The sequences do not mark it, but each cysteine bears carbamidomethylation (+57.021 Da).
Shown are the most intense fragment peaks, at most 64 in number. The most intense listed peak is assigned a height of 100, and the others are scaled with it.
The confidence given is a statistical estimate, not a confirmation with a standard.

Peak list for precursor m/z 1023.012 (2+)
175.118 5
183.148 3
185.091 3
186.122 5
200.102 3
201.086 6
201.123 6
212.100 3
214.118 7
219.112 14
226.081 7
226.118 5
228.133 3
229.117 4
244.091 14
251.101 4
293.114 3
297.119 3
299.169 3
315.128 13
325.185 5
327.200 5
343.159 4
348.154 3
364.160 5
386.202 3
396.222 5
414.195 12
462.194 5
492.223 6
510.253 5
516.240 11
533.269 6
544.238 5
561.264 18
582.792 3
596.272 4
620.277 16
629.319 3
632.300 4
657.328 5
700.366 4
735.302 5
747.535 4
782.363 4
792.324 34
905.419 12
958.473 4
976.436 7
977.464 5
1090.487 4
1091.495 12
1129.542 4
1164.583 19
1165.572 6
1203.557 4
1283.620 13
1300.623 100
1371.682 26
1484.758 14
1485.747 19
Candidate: FAENVLAPINAIGDQQGCK (firm)
Calculated monoisotopic mass: 2044.0048 Da | Explained intensity: 72% | Backbone bonds with an ion: 15 of 18 | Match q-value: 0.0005 | Precursor neutral mass: 2044.009 Da
Assignments:
  364.160 y3
  492.223 y4
  620.277 y5
  735.302 y6
  792.324 y7
  905.419 y8
  976.436 y9
  1090.487 y10
  1203.557 y11
  1300.623 y12
  1371.682 y13
  1484.758 y14
  219.112 b2
  348.154 b3
  462.194 b4
  561.264 b5
  1283.620 y12-NH3
  544.238 b5-NH3
  657.328 b6-NH3
  533.269 a5
  186.122 internal-NV-CO
  201.086 internal-AE
  214.118 internal-NV
  226.081 internal-EN-H2O
  228.133 internal-IN
  244.091 internal-EN
  297.119 internal-AEN-H2O
  299.169 internal-INA
  315.128 internal-AEN
  325.185 internal-PIN
  327.200 internal-NVL
  343.159 internal-ENV
  396.222 internal-APIN
  414.195 internal-AENV

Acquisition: Digest: trypsin. Spectra were recorded on Q Exactive using HCD fragmentation.